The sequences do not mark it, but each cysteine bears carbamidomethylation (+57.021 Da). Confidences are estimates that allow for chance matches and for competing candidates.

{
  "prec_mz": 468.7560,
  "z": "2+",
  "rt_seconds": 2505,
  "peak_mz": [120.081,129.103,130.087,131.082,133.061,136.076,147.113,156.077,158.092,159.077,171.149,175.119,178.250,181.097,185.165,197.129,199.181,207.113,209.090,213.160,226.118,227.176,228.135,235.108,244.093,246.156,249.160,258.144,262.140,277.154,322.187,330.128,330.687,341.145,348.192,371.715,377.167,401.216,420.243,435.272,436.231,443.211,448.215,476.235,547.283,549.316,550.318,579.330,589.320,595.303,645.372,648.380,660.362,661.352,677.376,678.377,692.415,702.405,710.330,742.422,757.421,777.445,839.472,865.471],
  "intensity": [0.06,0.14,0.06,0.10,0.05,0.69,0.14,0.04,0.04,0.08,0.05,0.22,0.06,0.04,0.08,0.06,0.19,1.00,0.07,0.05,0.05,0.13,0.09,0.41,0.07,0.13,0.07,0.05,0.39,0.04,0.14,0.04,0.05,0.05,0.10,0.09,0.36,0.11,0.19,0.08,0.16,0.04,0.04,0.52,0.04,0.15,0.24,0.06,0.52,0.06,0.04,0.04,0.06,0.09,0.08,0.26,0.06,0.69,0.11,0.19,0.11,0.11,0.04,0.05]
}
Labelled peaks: y1 (147.113); y2 (262.140); y3 (377.167); y4 (476.235); y5 (589.320); y6 (702.405); y7 (865.471); b2 (235.108); b3 (348.192); y1-H2O (129.103); y1-NH3 (130.087); a2 (207.113); int(IV-CO) (185.165); int(LI-CO) (199.181); int(IV) (213.160); int(LI) (227.176); int(YL-CO) (249.160); int(YL) (277.154); int(VDD) (330.128); int(IVDD) (443.211); imm. Y (136.076)
Sequences that fit:
- AYLIVDDK | 99%
Error: +1.1 ppm
Share of listed intensity explained: 59%
Termini: one end was not made by the enzyme
Order taken from the database: none

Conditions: Organism(s): Moorella thermoacetica ATCC 39073. Conditions of this sample: strain: ATCC 39073. Proteolysis was carried out with trypsin. Fragmentation was carried out by HCD, with Orbitrap Fusion Lumos as the instrument.